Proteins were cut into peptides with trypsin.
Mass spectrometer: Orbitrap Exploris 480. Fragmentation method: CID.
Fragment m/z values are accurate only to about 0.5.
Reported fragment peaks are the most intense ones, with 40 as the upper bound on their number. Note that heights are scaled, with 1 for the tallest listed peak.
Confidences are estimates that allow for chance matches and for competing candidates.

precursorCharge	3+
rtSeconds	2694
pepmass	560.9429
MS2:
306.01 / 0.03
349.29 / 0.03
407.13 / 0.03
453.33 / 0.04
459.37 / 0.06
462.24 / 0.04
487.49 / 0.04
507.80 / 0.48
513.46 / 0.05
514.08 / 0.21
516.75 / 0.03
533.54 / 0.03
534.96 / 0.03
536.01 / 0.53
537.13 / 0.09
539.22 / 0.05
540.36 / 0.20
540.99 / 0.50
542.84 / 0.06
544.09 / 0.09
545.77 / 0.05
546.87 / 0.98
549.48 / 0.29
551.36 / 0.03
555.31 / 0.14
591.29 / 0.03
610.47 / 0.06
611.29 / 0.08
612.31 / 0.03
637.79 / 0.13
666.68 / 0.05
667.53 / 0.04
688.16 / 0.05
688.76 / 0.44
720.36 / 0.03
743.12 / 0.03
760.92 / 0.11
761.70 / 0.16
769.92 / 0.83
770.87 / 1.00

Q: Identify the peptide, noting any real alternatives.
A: [Carbamyl]-VYTM[Oxidation]GPPREELSSR, probable

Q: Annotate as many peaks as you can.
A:
- y3, 349.29
- y4, 462.24
- y5, 591.29
- y6, 720.36
- y8(2+), 487.49
- y9(2+), 536.01
- y11(2+), 637.79
- y12(2+), 688.76
- y13(2+), 769.92
- b3, 407.13
- b5, 611.29
- b9(2+), 545.77
- b10(2+), 610.47
- y13-18(2+), 760.92
- b5 isotope, 612.31